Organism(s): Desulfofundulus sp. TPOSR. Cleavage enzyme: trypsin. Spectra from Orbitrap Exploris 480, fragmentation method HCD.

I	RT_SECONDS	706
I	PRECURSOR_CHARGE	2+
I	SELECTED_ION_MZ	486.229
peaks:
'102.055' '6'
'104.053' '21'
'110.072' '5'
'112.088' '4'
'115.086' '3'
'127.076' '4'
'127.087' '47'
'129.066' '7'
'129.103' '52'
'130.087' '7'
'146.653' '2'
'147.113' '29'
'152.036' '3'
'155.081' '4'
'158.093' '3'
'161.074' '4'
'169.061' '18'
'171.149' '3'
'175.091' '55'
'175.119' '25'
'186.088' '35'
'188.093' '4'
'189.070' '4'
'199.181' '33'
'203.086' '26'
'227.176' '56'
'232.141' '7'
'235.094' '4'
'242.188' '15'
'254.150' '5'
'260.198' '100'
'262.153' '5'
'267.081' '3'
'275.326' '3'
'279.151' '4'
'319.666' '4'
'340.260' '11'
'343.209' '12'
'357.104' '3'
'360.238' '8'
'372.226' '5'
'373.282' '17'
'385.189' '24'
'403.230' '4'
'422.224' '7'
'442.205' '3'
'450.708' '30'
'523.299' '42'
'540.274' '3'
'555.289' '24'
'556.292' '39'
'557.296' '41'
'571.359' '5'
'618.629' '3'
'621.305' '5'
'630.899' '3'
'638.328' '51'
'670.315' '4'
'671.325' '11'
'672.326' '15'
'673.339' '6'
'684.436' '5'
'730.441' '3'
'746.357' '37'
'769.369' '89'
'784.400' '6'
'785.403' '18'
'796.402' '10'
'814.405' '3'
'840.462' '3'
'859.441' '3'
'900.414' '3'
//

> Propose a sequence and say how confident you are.
  AMMDYKGR (0.99)

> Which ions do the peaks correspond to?
175.119: y1, 232.141: y2, 360.238: y3, 523.299: y4, 262.153: y4++, 638.328: y5, 319.666: y5++, 769.369: y6, 385.189: y6++, 900.414: y7, 450.708: y7++, 203.086: b2, 158.093: y1-NH3, 343.209: y3-NH3, 621.305: y5-NH3, 175.091: a2, 104.053: Imm-M, 112.088: Imm-R-NH3

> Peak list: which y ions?
y1, y2, y3, y4, y5, y6 and y7.

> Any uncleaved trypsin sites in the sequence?
1 (after K6).

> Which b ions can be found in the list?
b2.

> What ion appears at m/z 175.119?
The signal at m/z 175.119 corresponds to y1, namely the last residue (R), charge 1+.